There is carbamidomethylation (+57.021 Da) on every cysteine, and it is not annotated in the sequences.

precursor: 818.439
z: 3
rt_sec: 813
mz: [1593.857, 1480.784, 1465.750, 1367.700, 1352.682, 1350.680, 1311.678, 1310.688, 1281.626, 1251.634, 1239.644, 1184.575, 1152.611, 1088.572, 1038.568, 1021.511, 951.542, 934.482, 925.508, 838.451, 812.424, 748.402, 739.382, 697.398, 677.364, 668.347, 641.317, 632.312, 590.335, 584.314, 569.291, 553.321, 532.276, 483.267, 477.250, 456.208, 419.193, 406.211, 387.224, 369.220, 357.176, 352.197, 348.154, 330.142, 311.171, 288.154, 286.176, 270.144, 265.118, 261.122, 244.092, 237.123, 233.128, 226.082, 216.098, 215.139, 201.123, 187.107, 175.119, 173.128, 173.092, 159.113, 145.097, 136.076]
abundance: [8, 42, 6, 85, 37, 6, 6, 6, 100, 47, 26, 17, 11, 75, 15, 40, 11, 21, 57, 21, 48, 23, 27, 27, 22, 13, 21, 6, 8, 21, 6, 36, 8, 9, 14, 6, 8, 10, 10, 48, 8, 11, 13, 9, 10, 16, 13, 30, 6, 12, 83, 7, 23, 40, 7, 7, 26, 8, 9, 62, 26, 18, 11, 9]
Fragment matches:
y_13 1367.700
a_2 173.128
y_14 1480.784
y_4 553.321
b_3-18 270.144
y_6 739.382
b_2 201.123
y_11 1239.644
y_7 838.451
b_3 288.154
y_9 1038.568
y_5 668.347
y_8 951.542
y_10 1152.611
b_4 387.224
y_1 175.119
internal GASN 330.142
y_15 1593.857
internal GAS 216.098
y_13-17 1350.680
y_12 1310.688
Proposed peptides:
1) SISVEGSSLLIGASNSLVADHLQR (0.99)
Modifications: none
Elemental formula: C104H177N31O37
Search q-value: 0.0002
Neutral mass: 2452.295 Da
Residues the ladder does not order: S1-I2, E5-L9, H21-Q23

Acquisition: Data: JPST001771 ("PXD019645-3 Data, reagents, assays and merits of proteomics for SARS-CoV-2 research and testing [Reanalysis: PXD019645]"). Recorded for this sample: material: cells. Proteins were cut into peptides with trypsin. The mass spectrometer was Orbitrap Fusion Lumos.